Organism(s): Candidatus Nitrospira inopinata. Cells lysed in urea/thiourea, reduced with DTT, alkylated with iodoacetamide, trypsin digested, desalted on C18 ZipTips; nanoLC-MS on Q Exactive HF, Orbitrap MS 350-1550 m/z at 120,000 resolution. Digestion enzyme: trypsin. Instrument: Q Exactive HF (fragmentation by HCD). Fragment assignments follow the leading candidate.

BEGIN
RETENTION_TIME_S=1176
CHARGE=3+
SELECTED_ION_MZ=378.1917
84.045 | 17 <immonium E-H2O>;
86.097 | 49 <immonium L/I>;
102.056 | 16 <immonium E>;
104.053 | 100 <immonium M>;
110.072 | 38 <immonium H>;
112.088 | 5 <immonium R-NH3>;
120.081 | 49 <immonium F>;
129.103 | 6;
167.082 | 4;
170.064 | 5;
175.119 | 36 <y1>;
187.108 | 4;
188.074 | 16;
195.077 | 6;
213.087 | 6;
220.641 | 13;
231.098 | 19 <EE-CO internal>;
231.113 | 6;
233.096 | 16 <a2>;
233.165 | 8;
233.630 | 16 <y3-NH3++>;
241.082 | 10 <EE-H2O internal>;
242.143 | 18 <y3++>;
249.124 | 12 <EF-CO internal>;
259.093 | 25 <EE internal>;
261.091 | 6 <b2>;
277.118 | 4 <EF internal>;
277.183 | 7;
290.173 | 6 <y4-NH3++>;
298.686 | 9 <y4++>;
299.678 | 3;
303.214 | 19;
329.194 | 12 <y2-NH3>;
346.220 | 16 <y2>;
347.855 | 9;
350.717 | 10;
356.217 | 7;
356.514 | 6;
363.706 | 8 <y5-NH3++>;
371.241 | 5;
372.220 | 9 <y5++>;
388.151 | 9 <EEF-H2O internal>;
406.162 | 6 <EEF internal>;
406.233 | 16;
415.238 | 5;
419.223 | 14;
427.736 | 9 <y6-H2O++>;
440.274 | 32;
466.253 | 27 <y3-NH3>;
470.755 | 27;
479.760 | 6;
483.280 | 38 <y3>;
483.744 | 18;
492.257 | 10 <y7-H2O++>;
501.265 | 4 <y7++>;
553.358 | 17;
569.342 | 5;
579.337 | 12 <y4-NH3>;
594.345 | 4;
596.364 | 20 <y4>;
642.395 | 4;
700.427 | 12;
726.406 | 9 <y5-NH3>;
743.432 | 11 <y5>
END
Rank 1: MEEFLHK[+43.0058]R [90%]
Precursor mass error: +3.3 ppm
From protein: Negative regulator of genetic competence ClpC/MecB (clpC, A0A0S4KTH2)
Location: 499-506
Taxon: Candidatus Nitrospira
Observed mass: 1131.553 Da
Stretches of unproven order: none